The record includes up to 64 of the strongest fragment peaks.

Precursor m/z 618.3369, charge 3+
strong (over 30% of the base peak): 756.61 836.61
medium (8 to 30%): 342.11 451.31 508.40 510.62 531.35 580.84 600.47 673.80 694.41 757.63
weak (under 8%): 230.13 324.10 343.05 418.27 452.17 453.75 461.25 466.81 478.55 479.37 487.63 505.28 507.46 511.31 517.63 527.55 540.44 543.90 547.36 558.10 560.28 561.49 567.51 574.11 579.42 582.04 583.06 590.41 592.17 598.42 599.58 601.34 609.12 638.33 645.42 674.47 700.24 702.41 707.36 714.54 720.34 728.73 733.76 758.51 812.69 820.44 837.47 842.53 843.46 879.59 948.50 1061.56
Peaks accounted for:
342.11  y2 +C[+57.0215]Y
592.17  y4 +HI
720.34  y5 +Q
418.27  b1 +[+304.2071]-L
510.62  b7++
567.51  b8++ +L
756.61  b11++ +QHI
836.61  b12++ +C[+57.0215]
324.10  y2-H2O
505.28  a2
ID: [+304.2071]-LDAGLFVLQHIC[+57.0215]Y 0.99
Modifications: a TMTpro tag on the N-terminus and carbamidomethylation on C12 | Formula: C80[13C]7H134N18[15N]2O22S | Calculated mass: 1851.9878 Da | Precursor error: +0.6 ppm | Share of listed intensity explained: 42% | Backbone bonds with an ion: 6 of 12 | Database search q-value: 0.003 | Protein: Beta-catenin-like protein 1 (CTNNBL1, Q8WYA6) | Taxon: Homo sapiens | Precursor neutral mass: 1851.989 Da | Residues the ladder does not order: D2-V7, H10-I11

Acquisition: Sample from Homo sapiens. The sample: material: retina (macular punch inferior to fovea); mixed in multiplex: post-mortem interval 12 h and 18 h, 7 donors; fraction: high pH fraction 32% acetonitrile. Proteins were proteolysed with trypsin. Instrument used: Orbitrap Eclipse. Fragmentation used: CID. Fragment m/z values are accurate only to about 0.5.